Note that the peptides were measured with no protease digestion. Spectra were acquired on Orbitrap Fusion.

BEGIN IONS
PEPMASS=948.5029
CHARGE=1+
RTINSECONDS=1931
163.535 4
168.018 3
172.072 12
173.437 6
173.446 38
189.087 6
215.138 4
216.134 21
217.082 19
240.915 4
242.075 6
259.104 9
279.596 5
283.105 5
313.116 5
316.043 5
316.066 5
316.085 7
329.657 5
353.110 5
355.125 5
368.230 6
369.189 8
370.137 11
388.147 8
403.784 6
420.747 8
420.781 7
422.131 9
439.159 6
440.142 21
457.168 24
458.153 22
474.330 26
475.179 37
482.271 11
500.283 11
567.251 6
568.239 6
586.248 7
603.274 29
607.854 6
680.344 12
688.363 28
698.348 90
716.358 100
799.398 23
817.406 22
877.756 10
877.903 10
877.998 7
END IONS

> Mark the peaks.
474.330,y4
217.082,b2 +SE
388.147,b4 +NG
475.179,b5 +S
603.274,b6 +K
716.358,b7 +L
817.406,b8 +T
215.138,y2-H2O
370.137,b4-H2O
457.168,b5-H2O
458.153,b5-NH3
586.248,b6-NH3
698.348,b7-H2O
799.398,b8-H2O
189.087,a2
688.363,a7
172.072,int. NG
216.134,int. SK
259.104,int. NGS

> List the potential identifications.
SENGSKLTI
Certainty: 0.99